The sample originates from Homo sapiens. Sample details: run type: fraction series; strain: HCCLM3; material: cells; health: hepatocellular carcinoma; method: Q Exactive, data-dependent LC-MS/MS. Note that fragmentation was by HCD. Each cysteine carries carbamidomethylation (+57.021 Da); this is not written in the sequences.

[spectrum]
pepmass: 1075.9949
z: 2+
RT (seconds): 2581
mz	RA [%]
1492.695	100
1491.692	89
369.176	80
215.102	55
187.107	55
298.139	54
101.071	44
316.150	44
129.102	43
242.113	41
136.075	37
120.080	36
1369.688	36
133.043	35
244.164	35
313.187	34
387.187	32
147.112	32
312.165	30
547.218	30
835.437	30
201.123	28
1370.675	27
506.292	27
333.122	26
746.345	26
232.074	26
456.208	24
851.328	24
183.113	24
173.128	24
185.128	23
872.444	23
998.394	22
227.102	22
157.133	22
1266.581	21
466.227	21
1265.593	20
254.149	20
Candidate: DVTACLPEWEDGHFYLAK
P(correct): 0.90
Calculated mass: 2149.9779 Da
Intensity explained: 66%
Source protein: Serine/threonine-protein kinase ATR (ATR, Q13535)
Location: 2027-2044
Peak identities: Imm-F 120.08, y1-18 129.10, Imm-C(cam) 133.04, Imm-Y 136.08, y1 147.11, internal LA-28 157.13, internal LA 185.13, a2 187.11, y2-17 201.12, b2 215.10, internal PE 227.10, internal AC 232.07, b3-18 298.14, b3 316.15, internal TAC 333.12, b4-18 369.18, b4 387.19, b5 547.22, y12^2 746.35, y7 835.44, y10 1265.59, y12 1491.69, y12 iso1 1492.70